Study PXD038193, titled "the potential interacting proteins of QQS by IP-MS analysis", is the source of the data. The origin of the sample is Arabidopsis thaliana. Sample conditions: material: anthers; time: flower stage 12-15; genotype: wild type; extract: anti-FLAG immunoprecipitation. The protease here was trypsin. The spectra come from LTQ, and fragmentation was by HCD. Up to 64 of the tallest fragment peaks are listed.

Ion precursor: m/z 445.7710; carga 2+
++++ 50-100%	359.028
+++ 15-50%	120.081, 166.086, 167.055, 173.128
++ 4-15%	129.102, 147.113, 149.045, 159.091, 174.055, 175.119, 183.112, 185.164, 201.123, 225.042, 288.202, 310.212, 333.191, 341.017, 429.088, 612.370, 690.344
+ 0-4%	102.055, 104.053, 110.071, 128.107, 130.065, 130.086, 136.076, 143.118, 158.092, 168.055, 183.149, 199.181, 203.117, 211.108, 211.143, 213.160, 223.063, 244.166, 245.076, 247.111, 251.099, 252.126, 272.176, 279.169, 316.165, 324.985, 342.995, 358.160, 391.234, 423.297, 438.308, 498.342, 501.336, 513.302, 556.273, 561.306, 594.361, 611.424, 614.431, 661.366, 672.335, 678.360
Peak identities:
m/z 166.086: y1
m/z 279.169: y2
m/z 513.302: b5
m/z 612.370: b6
m/z 211.108: b2-NH3
m/z 594.361: b6-H2O
m/z 120.081: imm. F
Peptide call: NLAITVIF, 90%
Modifications: none
Calculated monoisotopic mass: 889.5273 Da
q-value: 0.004
Source protein: GPI transamidase subunit PIG-U (AN1_LOCUS1380, A0A654E959)
Position in protein: 474-481
Observed mass: 889.527 Da